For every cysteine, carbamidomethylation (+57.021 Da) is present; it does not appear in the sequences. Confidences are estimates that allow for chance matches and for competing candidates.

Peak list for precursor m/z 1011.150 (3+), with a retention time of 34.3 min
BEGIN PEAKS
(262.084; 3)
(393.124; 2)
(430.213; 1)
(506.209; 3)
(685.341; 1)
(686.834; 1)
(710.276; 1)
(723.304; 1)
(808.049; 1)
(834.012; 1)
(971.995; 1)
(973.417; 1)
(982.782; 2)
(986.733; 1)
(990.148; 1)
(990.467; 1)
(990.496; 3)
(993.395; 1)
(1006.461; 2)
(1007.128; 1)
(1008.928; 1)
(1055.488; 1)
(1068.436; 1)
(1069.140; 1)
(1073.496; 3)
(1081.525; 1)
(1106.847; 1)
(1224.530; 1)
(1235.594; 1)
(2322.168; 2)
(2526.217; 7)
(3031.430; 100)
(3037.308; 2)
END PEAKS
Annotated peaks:
ion	m/z
y22	2322.17
y24	2526.22
b2	262.08
b3	393.12
b4	506.21
p	3031.43
Possible peptides:
#1 NM[Oxidation]MLGM[Oxidation]ASQDPSLVGVRPNGQDDTPQLK | 55%

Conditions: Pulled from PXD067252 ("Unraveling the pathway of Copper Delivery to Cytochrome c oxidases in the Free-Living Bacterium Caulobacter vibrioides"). Organism: Caulobacter vibrioides NA1000. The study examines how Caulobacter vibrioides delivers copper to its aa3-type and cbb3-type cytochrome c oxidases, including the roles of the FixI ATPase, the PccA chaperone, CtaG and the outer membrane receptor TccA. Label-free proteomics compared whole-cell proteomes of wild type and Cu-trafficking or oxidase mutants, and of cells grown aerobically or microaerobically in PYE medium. The sample: strain: NA1000; material: whole cells. enzyme=trypsin. The spectra were recorded on timsTOF Pro.